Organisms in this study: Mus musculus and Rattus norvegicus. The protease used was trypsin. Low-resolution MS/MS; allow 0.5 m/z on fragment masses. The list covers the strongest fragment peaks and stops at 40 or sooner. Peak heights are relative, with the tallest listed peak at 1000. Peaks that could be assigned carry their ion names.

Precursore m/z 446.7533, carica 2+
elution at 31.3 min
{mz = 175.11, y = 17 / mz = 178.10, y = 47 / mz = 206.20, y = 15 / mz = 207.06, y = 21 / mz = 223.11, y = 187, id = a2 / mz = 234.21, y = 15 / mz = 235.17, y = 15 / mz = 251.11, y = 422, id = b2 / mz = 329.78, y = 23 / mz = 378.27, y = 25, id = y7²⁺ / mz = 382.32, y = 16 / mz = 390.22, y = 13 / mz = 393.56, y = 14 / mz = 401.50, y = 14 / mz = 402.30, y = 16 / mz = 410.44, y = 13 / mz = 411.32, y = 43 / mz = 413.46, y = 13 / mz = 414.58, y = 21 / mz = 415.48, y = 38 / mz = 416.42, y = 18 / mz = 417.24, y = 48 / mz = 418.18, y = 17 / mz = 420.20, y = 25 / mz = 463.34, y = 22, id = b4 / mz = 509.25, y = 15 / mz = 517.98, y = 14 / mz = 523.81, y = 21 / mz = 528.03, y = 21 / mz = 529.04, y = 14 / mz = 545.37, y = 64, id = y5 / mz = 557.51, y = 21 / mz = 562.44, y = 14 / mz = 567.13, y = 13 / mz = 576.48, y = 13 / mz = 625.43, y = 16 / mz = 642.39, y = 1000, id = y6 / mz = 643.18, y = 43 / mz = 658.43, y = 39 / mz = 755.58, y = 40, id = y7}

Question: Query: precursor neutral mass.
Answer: The m/z less the proton mass (1.00728), all multiplied by 2, is 891.492 Da.

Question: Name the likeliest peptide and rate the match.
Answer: {"HLPDLAAR": "99%"}

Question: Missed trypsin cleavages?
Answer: Missed cleavages: none.